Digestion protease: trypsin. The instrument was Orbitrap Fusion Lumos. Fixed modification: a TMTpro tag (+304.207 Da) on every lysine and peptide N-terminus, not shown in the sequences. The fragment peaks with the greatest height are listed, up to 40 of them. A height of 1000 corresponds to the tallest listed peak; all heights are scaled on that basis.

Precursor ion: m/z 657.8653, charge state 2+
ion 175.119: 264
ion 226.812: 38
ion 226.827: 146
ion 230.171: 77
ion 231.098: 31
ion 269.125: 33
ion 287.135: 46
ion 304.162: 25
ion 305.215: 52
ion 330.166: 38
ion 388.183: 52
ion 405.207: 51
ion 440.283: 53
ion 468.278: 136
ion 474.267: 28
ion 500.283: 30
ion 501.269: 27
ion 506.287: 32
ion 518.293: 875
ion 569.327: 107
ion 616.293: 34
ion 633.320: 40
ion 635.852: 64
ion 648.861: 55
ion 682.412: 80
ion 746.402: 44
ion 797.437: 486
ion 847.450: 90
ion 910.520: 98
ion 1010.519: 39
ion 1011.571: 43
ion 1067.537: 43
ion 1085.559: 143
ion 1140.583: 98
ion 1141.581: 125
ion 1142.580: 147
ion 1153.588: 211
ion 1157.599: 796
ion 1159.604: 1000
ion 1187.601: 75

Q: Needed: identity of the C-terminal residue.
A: R, that is, arginine.

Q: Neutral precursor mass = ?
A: A neutral mass of 1313.716 Da follows from (m/z − 1.00728) × 2.

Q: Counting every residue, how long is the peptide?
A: Length: 8 residues.

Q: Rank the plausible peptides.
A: YTIDLTER, probability 99%

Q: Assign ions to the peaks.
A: 175.12 (y1) | 231.10 (TE internal) | 287.14 (y2-NH3) | 304.16 (y2) | 305.22 (whole tag) | 330.17 (TID internal) | 388.18 (y3-NH3) | 405.21 (y3) | 440.28 (a1) | 468.28 (b1) | 500.28 (y4-H2O) | 501.27 (y4-NH3) | 518.29 (y4) | 569.33 (b2) | 616.29 (y5-NH3) | 633.32 (y5) | 648.86 (precursor-H2O 2+) | 682.41 (b3) | 746.40 (y6) | 797.44 (b4) | 847.45 (y7) | 910.52 (b5) | 1011.57 (b6)